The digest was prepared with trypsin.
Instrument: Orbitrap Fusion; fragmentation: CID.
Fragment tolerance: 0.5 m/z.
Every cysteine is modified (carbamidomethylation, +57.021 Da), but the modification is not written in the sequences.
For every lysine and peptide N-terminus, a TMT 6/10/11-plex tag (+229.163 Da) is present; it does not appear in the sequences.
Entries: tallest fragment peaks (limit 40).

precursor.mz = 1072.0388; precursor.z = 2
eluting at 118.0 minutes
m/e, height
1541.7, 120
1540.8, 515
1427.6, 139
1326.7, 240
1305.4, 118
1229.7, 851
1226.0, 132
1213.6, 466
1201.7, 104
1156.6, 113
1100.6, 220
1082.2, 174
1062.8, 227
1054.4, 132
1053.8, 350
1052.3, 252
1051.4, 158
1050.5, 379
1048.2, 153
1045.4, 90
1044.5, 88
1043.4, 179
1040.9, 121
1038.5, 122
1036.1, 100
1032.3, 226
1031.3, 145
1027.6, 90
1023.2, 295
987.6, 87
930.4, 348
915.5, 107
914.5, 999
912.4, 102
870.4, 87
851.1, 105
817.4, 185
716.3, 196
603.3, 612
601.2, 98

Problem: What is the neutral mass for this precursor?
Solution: Multiplying (m/z − 1.00728) by 2 gives a neutral mass of 2142.063 Da.

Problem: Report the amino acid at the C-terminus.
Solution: Arginine [R].

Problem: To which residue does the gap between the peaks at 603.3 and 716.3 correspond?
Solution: Gap: 113.0 | Match: leucine or isoleucine (L/I) | Residue mass: 113.1

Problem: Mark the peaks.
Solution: 601.2 is y5 | 914.5 is y8 | 1043.4 is y9 | 1156.6 is y10 | 1213.6 is y11 | 1427.6 is y13 | 1540.8 is y14 | 603.3 is b5 | 716.3 is b6 | 930.4 is b8 | 987.6 is b9 | 1100.6 is b10 | 1229.7 is b11 | 1201.7 is a11 | 817.4 is b7 or y7 | 1326.7 is y12 or b12 | 915.5 is y8 M+1 | 1044.5 is y9 M+1 | 1541.7 is y14 M+1

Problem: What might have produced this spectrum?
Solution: SGGGDLTLGLEPSEEEAPR (confidence 99%)

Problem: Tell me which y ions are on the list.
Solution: y5, y8, y9, y10, y11, y13 and y14.

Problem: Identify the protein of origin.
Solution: Receptor tyrosine-protein kinase erbB-2 (ERBB2, P04626), residues 1054 to 1072.